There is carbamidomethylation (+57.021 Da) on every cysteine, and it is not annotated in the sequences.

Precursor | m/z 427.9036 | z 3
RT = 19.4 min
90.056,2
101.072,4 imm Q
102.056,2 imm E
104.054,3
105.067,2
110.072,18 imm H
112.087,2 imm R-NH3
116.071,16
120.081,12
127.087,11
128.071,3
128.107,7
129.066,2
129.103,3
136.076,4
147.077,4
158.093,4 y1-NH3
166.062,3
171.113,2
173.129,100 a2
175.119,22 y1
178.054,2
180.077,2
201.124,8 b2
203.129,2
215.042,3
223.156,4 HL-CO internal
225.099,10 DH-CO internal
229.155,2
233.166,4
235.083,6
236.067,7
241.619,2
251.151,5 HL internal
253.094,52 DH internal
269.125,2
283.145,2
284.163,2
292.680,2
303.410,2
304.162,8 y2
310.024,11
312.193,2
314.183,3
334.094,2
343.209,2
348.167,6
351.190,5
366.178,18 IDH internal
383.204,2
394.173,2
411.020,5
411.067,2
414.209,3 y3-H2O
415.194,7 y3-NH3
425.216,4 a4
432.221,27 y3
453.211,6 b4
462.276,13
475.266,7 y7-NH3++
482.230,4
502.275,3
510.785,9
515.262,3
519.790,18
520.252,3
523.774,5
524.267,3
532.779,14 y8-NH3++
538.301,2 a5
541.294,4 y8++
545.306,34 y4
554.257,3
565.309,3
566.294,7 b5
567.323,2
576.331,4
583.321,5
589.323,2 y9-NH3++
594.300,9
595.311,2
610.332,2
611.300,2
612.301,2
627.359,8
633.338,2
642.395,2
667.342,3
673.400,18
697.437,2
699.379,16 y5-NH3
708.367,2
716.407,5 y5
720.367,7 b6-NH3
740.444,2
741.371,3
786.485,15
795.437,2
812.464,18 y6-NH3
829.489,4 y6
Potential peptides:
* SIDHLK[+43.0058]IQER (probable, 85%)
* none of these (outside chance, 15%)
PTMs: carbamylation on K6
Intensity explained: 58%
Bonds covered: 7 of 9
From protein: Putative Peptidase U62, TldE-like (NITINOP_0808, A0A0S4KN55)
Protein positions: 204-213
Taxon: Candidatus Nitrospira
Measured neutral mass: 1280.689 Da
Order not fixed by the main ion series: S1-I2, D3-H4

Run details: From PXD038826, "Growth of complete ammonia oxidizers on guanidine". Sample source (organism): Candidatus Nitrospira inopinata. Cells lysed in urea/thiourea, reduced with DTT, alkylated with iodoacetamide, trypsin digested, desalted on C18 ZipTips; nanoLC-MS on Q Exactive HF, Orbitrap MS 350-1550 m/z at 120,000 resolution. The digest was prepared with trypsin. Recorded with HCD fragmentation (instrument: Q Exactive HF).